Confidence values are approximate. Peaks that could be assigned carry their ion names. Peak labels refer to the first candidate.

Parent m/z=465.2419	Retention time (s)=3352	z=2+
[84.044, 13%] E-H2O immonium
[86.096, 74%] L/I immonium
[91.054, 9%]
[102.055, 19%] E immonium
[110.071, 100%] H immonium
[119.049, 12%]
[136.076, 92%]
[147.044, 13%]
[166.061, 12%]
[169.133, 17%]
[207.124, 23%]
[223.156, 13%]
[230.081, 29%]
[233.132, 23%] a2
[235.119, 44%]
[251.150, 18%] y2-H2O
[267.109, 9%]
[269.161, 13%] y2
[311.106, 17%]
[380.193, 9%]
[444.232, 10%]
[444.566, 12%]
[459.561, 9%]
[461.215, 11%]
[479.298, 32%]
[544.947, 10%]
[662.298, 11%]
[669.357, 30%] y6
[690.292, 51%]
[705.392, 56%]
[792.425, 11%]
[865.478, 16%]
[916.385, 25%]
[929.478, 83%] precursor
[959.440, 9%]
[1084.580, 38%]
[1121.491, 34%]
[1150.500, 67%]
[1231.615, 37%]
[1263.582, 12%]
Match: M(ox)LGEITHL, probability 90%
Modifications: oxidation on M1
Formula: C40H68N10O13S
Calculated mass: 928.4688 Da
Bonds covered: 2 of 7
Neutral mass: 928.469 Da
Further peaks fit a co-eluting peptide: YM(ox)IHEPEPHIL (3+), giving b2 311.106, y4 479.298, b5 690.292, y6 705.392, b7 916.385, y9 1084.580, b9 1150.500, y10 1231.615, b10 1263.582

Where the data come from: The sample derives from Homo sapiens. Sample conditions: run type: fraction series; strain: SK-N-MC expressing HLA-A*02:01; material: cells; health: Ewing sarcoma; treatment: untreated; extract: HLA class I peptides (bb7.2 immunoprecipitation); fraction: 3. Protease treatment was omitted before the peptides were measured. The spectra were recorded on Orbitrap Fusion.